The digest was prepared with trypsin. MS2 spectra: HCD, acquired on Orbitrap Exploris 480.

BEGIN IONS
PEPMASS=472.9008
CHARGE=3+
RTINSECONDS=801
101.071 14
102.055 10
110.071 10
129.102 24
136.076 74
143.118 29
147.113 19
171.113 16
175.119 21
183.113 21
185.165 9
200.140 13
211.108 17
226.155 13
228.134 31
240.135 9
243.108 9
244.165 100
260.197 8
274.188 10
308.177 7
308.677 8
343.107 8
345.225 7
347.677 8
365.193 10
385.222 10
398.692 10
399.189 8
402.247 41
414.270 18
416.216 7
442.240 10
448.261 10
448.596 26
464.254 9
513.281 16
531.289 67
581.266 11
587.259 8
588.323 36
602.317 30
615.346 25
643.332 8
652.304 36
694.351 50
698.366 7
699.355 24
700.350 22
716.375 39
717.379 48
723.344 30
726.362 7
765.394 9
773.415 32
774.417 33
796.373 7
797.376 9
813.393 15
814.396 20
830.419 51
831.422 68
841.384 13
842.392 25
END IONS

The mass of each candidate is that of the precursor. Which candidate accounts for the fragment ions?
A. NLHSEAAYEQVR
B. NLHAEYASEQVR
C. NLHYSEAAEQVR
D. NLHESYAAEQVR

Result: A, NLHSEAAYEQVR. How many b and y ions match? 12 for A, 6 for B, 7 for C and 8 for D.

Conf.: 99%
Ion assignments: imm(Y) at 136.08 | y4 at 531.29 | y5 at 694.35 | y3 at 402.25 | b6 at 652.30 | b2 at 228.13 | b7 at 723.34 | y1 at 175.12 | b2-NH3 at 211.11 | y4-H2O at 513.28 | imm(Q) at 101.07 | a2 at 200.14 | b5 at 581.27 | imm(H) at 110.07 | b3 at 365.19 | y3-NH3 at 385.22 | imm(E) at 102.06 | y2 at 274.19 | y6 at 765.39 | y5^2+ at 347.68